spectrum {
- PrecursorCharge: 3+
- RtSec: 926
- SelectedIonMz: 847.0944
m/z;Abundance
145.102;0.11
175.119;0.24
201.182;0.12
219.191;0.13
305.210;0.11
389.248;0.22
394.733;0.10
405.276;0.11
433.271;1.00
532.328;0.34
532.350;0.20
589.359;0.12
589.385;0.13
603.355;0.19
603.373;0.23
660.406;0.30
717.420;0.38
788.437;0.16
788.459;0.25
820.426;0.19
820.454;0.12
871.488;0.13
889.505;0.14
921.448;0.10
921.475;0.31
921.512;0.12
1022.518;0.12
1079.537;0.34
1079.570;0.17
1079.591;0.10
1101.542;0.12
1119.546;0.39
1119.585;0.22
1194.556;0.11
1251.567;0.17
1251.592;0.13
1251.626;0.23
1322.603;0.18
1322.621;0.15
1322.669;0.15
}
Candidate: (+304.21)-QVANATNDVAGDGTTC(+57.02)ATVLTR
Assignment confidence: very high, 99%
Modifications: an iTRAQ 8-plex tag on the N-terminus and carbamidomethylation on C16 | Theoretical neutral mass: 2538.2651 Da | Mass error: -1.5 ppm | Matched intensity: 60% | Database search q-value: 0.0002 | Precursor neutral mass: 2538.261 Da | Stretches of unproven order: N7-V9, T18-V19, L20-T21
Explained peaks:
| m/z | ion |
|---|---|
| 175.119 | y1 |
| 305.210 | tag ion |
| 389.248 | y3 |
| 405.276 | a1 |
| 433.271 | b1 |
| 532.350 | b2 |
| 589.359 | y5 |
| 603.373 | b3 |
| 660.406 | y6 |
| 717.420 | b4 |
| 788.459 | b5 |
| 820.426 | y7 |
| 871.488 | b6-H2O |
| 889.505 | b6 |
| 921.475 | y8 |
| 1022.518 | y9 |
| 1079.537 | y10 |
| 1101.542 | b8-NH3 |
| 1194.556 | y11 |
| 1251.592 | y12 |
| 1322.621 | y13 |

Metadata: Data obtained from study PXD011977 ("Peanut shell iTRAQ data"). Sample species: Arachis hypogaea. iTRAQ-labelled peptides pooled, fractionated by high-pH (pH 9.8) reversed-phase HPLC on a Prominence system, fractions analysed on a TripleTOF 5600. Experimental condition: run type: fraction series; material: shell; extract: high-pH reversed-phase peptide fraction; itraq channels: mixed treatment conditions. The proteins were cleaved with trypsin. Analysis was carried out on TripleTOF 5600.